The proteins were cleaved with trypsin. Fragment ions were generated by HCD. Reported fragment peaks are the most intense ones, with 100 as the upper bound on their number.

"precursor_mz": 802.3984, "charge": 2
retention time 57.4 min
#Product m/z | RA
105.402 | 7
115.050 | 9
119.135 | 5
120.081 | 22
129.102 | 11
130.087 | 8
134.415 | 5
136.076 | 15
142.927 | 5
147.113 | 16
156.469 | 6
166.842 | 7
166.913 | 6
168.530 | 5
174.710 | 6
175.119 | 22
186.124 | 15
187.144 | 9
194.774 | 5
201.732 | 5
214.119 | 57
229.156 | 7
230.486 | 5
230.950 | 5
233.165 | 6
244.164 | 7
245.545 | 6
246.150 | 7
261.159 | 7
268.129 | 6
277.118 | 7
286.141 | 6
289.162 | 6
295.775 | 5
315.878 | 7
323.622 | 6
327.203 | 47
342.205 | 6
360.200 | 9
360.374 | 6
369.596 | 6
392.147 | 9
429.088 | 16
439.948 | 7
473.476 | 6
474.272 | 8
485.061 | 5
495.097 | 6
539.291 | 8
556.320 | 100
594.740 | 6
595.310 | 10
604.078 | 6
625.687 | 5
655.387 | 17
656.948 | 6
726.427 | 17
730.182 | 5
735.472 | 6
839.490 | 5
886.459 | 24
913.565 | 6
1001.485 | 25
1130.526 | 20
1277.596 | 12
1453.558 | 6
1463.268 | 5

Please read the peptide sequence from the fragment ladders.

Precursor m/z 802.3984 at 2+ works out to 1602.782 Da neutral mass.

y ions, from the C-terminus, starting at water plus a proton (19.018):
y1 175.119: +156.101 = R
y2 289.162: +114.043 = N
y3 360.200: +71.038 = A
y5 556.320: +196.120 = possibly P + V
y6 655.387: +99.067 = V
y7 726.427: +71.040 = A
y8 886.459: +160.032 = C(+57.02)
y9 1001.485: +115.026 = D
y10 1130.526: +129.041 = E
y11 1277.596: +147.070 = F
Step from the final y ion to the whole peptide (MH+): 326.19 = residues left unassigned

The b ions, taken from the N-terminus, build up from a proton (1.007):
b 115.050: +114.043 = a mass that would fit N, or G + G
b 214.119: +99.069 = V
b 327.203: +113.084 = L/I
b 474.272: +147.069 = F

These singly charged ions give only part of the sequence: {114.043}VLFEDC(+57.02)AV{196.120}ANR. Any L could be I.

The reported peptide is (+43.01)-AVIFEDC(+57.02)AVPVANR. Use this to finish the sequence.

114.043 = (+43.01)-A (calculated 114.043)
196.120 = PV (calculated 196.121)
Peptide mass: 1602.782 Da (calculated).

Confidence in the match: firm
Peak assignments:
115.050 → b1
120.081 → immonium F
175.119 → y1
186.124 → a2
214.119 → b2
233.165 → internal IF-CO
261.159 → internal IF
277.118 → internal FE
289.162 → y2
327.203 → b3
360.200 → y3
392.147 → internal FED
474.272 → b4
539.291 → y5-NH3
556.320 → y5
655.387 → y6
726.427 → y7
886.459 → y8
1001.485 → y9
1130.526 → y10
1277.596 → y11